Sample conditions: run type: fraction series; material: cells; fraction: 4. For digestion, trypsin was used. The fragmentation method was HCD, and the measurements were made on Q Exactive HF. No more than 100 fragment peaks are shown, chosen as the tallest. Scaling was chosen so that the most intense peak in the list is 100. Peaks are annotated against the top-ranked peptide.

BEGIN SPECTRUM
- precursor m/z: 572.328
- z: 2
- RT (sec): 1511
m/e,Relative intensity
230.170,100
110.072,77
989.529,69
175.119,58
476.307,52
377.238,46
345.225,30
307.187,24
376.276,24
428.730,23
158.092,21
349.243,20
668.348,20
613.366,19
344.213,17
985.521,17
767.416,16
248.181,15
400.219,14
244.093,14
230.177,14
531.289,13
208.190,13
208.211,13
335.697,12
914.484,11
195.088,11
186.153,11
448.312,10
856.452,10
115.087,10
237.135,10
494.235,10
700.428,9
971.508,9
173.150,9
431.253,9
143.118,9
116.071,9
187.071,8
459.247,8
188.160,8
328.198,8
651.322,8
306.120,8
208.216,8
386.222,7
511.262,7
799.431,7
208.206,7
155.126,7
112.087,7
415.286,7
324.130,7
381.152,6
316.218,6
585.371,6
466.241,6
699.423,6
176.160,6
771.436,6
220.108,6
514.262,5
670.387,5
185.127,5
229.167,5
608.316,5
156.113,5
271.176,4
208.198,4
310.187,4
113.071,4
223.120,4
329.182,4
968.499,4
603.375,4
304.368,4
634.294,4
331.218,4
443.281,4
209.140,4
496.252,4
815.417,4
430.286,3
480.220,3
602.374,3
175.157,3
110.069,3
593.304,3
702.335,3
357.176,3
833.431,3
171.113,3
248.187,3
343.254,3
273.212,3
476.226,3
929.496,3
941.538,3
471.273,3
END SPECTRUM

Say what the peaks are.
110.072: imm(H), 112.087: imm(R-NH3), 143.118: GL-CO internal, 158.092: y(1)-NH3, 171.113: GL internal, 175.119: y(1), 187.071: GE internal, 195.088: HG internal, 209.140: VH-CO internal, 230.170: intact tag, 237.135: VH internal, 244.093: GEG internal, 271.176: y(2)-NH3, 306.120: HGE-H2O internal, 324.130: HGE internal, 328.198: y(3)-NH3, 335.697: b(4)^2, 345.225: y(3), 349.243: a(1), 357.176: GEGL internal, 377.238: b(1), 381.152: HGEG internal, 400.219: b(5)^2, 428.730: b(6)^2, 448.312: a(2), 476.307: b(2), 514.262: y(5)-NH3, 531.289: y(5), 585.371: a(3), 613.366: b(3), 651.322: y(6)-NH3, 668.348: y(6), 670.387: b(4), 767.416: y(7), 771.436: a(5), 799.431: b(5), 856.452: b(6)

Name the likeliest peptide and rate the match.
{"(+229.16)-FVHGEGLR": "99%"}

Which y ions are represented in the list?
y1, y3, y5, y6 and y7.

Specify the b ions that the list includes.
b1, b2, b3, b4, b5 and b6.